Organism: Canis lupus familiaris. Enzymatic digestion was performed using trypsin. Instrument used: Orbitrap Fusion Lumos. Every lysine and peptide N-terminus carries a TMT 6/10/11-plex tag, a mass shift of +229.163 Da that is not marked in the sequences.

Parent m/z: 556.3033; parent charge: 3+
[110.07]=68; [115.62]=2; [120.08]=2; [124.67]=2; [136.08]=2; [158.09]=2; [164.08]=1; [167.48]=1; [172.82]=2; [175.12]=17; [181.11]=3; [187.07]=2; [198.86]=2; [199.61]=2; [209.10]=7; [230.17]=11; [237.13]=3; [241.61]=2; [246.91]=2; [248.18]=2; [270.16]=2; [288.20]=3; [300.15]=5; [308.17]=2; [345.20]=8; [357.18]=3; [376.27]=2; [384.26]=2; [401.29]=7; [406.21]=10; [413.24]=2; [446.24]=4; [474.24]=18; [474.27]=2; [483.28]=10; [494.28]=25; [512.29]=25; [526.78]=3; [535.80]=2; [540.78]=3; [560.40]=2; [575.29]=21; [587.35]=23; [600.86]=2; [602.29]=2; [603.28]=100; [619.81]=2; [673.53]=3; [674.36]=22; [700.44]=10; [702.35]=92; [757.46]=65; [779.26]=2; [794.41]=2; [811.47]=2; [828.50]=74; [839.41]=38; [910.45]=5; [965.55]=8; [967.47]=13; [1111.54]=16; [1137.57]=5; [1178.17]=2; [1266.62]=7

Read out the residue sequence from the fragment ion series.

The 3+ precursor at m/z 556.3033 corresponds to a neutral mass of 1665.888 Da.

y series, reading in from the C-terminus, initial value water plus a proton (19.018):
y1 175.12: +156.10 = R
y2 288.20: +113.08 = L/I
y3 401.29: +113.09 = L/I
y 587.35: +186.06 = a mass that would fit W, or A + D, or E + G
y 700.44: +113.09 = L/I
y 757.46: +57.02 = G
y 828.50: +71.04 = A
y 965.55: +137.05 = H
Beyond the last y ion, up to the whole peptide (MH+): 701.35 = a gap, not read here

b ladder as read from the N-terminus, with a proton (1.007) as the base:
b1 345.20: +344.19 = D with the terminal +229.16
b2 474.24: +129.04 = E
b3 603.28: +129.04 = E
b4 702.35: +99.07 = V
b5 839.41: +137.06 = H
b6 910.45: +71.04 = A
b7 967.47: +57.02 = G
b9 1137.57: +170.10 = a mass that would fit A + V, or G + L/I
b10 1266.62: +129.05 = E
MH+ minus water minus the last b ion: 382.26 = a gap, not read here

Given the precursor mass, the b ion at 1137.57 and the y ion at 587.35 break bonds that are 57.02 apart: G

Record: peptide DEEVHAGLGELLR, matched; mass 1665.889 Da, calculated. Telling L from I takes more than these masses.

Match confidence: 99%
Fragment matches: 603.28 b3, 702.35 b4, 828.50 y8, 110.07 H immonium, 757.46 y7, 839.41 b5, 587.35 y5, 674.36 a4, 575.29 a3, 474.24 b2, 175.12 y1, 967.47 b7, 230.17 intact tag, 483.28 y9++, 700.44 y6, 345.20 b1, 965.55 y9, 401.29 y3, 209.10 int(HA), 1266.62 b10, 1137.57 b9, 300.15 int(LGE), 910.45 b6, 446.24 a2, 181.11 int(HA-CO), 288.20 y2, 540.78 b8++, 237.13 int(VH), 357.18 int(GLGE), 384.26 y3-NH3, 811.47 y8-NH3, 474.27 y9-H2O++, 187.07 int(GE), 413.24 int(LGEL), 308.17 int(VHA), 158.09 y1-NH3